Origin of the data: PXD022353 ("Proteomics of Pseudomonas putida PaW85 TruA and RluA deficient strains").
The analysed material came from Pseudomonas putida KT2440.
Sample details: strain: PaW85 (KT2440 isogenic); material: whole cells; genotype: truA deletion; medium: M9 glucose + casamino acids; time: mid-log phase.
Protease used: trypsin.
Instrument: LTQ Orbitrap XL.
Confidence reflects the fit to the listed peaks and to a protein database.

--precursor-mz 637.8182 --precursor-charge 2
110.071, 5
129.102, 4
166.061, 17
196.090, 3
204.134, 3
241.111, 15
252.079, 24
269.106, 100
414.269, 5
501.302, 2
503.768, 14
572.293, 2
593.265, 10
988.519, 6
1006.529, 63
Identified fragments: 204.134 y2 | 414.269 y4 | 501.302 y5 | 1006.529 y10 | 503.768 y10 2+ | 572.293 y11 2+ | 269.106 b2 | 129.102 y1-H2O | 988.519 y10-H2O | 241.111 a2 | 593.265 internal PAAEHS | 110.071 immonium H
Proposed sequence: MHPAAEHSPLGK
Probability correct: 0.90
Modified residues: none | Chemical formula: C55H87N17O16S | Calculated mass: 1273.6237 Da | Precursor error: -1.5 ppm | Intensity explained: 84% | Bond coverage: 5 of 11 | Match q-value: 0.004 | Protein: NADPH-dependent 7-cyano-7-deazaguanine reductase (queF, Q88KX9) | Species: Pseudomonas putida | Measured neutral mass: 1273.622 Da